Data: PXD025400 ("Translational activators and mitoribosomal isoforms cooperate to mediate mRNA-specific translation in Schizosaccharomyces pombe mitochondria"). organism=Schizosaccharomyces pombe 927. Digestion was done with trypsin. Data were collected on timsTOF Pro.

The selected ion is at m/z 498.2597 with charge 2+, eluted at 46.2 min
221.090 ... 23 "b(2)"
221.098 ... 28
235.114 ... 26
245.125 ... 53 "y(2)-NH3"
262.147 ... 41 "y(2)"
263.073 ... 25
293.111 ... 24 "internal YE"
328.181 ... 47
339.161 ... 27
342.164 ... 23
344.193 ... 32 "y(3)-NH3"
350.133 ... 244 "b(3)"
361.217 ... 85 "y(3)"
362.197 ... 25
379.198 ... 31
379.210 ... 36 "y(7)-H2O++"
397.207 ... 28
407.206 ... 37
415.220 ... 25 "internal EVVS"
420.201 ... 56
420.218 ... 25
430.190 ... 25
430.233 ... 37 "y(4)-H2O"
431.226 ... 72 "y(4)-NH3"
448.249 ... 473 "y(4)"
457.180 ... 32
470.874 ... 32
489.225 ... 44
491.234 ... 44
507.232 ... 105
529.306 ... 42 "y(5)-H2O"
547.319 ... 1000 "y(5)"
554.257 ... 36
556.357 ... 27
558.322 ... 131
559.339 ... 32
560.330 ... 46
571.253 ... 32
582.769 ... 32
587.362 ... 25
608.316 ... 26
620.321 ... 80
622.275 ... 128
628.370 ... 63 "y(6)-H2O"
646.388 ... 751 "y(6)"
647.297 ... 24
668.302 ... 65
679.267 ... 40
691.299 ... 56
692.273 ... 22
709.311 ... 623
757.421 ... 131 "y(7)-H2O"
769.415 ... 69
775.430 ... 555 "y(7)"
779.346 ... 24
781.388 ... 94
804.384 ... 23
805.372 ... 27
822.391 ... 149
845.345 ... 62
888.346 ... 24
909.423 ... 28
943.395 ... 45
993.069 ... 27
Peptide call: GYEVVSVSR 0.99
Modified residues: none; Molecular formula: C43H70N12O15; Explained intensity: 58%; Organism: Schizosaccharomyces pombe; Residues whose order the peaks leave open: G1-Y2, S8-R9